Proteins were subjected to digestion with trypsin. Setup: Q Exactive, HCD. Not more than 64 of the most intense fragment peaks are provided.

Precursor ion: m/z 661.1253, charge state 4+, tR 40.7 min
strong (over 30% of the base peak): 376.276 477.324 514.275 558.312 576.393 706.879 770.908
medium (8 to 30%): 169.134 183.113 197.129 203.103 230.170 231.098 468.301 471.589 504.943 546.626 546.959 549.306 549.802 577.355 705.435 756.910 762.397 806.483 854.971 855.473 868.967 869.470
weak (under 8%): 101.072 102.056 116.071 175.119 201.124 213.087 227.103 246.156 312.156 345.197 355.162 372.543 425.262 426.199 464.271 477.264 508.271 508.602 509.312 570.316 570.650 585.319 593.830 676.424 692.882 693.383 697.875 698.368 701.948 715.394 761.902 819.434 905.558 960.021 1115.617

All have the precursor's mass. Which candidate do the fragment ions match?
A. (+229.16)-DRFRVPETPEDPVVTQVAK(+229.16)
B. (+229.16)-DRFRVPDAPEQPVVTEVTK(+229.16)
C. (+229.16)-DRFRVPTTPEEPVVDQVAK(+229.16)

(B)
b and y ions that find a matching peak: 2 for A, 18 for B and 3 for C.

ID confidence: almost certain
Peaks accounted for: immonium Q = 101.072, immonium E = 102.056, internal-VP-CO = 169.134, internal-VT-H2O = 183.113, internal-VP = 197.129, internal-VT = 201.124, internal-TE-CO = 203.103, internal-PD = 213.087, internal-PE = 227.103, whole tag = 230.170, internal-TE = 231.098, internal-VPD = 312.156, b1+ = 345.197, internal-PEQ = 355.162, b7+++ = 372.543, y1+ = 376.276, internal-APEQ = 426.199, b10+++ = 471.589, y2+ = 477.324, b11+++ = 514.275, b12+++ = 546.626, b12+++ isotope = 546.959, b7-H2O++ = 549.306, b7-NH3++ = 549.802, b7++ = 558.312, y3+ = 576.393, b8-NH3++ = 585.319, b8++ = 593.830, b10-H2O++ = 697.875, b10-NH3++ = 698.368, y4+ = 705.435, b10++ = 706.879, b11-H2O++ = 761.902, b11-NH3++ = 762.397, b11++ = 770.908, y5+ = 806.483, b12++ = 819.434, b13++ = 868.967, b13++ isotope = 869.470, y6+ = 905.558, b15-H2O++ = 960.021, b7+ = 1115.617